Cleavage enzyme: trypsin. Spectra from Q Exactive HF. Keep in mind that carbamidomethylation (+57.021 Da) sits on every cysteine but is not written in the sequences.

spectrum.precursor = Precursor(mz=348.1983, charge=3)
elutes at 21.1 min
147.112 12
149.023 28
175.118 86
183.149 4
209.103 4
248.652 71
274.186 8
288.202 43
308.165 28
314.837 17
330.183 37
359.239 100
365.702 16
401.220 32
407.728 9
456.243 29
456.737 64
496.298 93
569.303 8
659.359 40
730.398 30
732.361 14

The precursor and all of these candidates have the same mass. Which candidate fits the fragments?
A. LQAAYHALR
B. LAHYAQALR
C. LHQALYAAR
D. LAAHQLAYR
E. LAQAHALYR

A fits best. b and y ions with a match: 10 for A, 3 for B, 1 for C, 1 for D and 5 for E.

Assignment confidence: 99%
Peak labels: 359.239 [y3+] | 496.298 [y4+] | 175.118 [y1+] | 248.652 [y4++] | 456.737 [y8-NH3++] | 288.202 [y2+] | 659.359 [y5+] | 330.183 [y5++] | 401.220 [y7++] | 730.398 [y6+] | 365.702 [y6++] | 209.103 [internal-HA]